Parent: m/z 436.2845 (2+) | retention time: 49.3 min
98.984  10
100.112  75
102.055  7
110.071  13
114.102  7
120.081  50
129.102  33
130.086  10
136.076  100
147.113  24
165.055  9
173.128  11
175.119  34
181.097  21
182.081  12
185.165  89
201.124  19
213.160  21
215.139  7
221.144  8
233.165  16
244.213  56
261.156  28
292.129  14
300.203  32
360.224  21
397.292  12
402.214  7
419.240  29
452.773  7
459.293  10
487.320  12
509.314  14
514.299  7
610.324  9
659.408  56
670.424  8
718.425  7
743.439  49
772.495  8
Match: VISLVVNK
Probability correct: 0.99
Modifications: none; Molecular formula: C40H74N10O11; Precursor error: +0.7 ppm; Cleavages seen: 6 of 7; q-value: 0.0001; Taxon: Entamoeba histolytica; Observed mass: 870.554 Da
Peak identities:
mz,ion
185.17,a2
659.41,y6
129.10,y1-H2O
261.16,y2
147.11,y1
360.22,y3
213.16,b2
130.09,y1-NH3
459.29,y4
772.50,y7

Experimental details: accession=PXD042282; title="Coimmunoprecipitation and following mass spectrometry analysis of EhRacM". Source organism: Entamoeba histolytica HM-1:IMSS. Recorded for this sample: strain: HM-1:IMSS; material: trophozoites; genotype: empty vector (pEhEx-HA mock); treatment: DSP crosslinking; medium: BIS medium; extract: anti-HA co-immunoprecipitation eluate. Digestion protease: trypsin. Tandem mass spectra were obtained on Orbitrap Fusion Lumos.